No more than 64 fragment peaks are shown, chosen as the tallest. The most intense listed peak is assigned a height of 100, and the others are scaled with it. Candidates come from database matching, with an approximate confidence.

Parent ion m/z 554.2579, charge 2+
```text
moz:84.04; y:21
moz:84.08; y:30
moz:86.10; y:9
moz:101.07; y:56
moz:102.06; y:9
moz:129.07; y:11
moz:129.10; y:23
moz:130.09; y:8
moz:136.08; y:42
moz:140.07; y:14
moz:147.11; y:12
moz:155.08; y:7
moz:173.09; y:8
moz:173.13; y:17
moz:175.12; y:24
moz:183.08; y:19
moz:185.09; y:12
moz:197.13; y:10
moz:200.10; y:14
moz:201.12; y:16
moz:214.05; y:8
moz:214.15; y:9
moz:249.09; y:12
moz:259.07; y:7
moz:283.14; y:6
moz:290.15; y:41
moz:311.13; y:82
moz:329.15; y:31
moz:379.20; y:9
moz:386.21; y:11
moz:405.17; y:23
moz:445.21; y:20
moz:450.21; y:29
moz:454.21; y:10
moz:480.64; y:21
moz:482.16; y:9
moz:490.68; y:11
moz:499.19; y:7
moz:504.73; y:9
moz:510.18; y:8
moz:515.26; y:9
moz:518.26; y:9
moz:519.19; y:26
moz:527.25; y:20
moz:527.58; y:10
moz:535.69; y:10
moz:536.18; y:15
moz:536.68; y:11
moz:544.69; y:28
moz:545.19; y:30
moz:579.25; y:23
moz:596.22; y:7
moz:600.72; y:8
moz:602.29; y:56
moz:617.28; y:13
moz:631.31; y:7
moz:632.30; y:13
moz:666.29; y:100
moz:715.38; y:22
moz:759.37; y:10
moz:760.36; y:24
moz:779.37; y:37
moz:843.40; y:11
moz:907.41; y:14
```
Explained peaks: 175.12 (y_1); 450.21 (y_4); 579.25 (y_5); 666.29 (y_6); 779.37 (y_7); 329.15 (b_3); 386.21 (y_4-CH4SO); 515.26 (y_5-CH4SO); 602.29 (y_6-CH4SO); 715.38 (y_7-CH4SO); 445.21 (y_8-H2O++); 183.08 (b_2-H2O); 311.13 (b_3-H2O); 102.06 (a_1); 173.09 (a_2); 84.04 (imm E-H2O); 86.10 (imm L/I); 101.07 (imm Q)
Candidates, best first:
  EAQISEGAM[Oxidation]R [0.99]
Chemical formula: C43H74N14O18S
Theoretical neutral mass: 1106.5026 Da
Mass error: -1.2 ppm
Matched intensity: 46%
Protein match: Laminin subunit gamma-2 (Lamc2, Q61092)
Organism: Mus musculus

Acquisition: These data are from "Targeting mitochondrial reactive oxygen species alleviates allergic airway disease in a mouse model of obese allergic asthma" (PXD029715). Species in the dataset: Bos taurus and Mus musculus. The proteins underwent trypsin digestion. The instrument was Q Exactive Plus.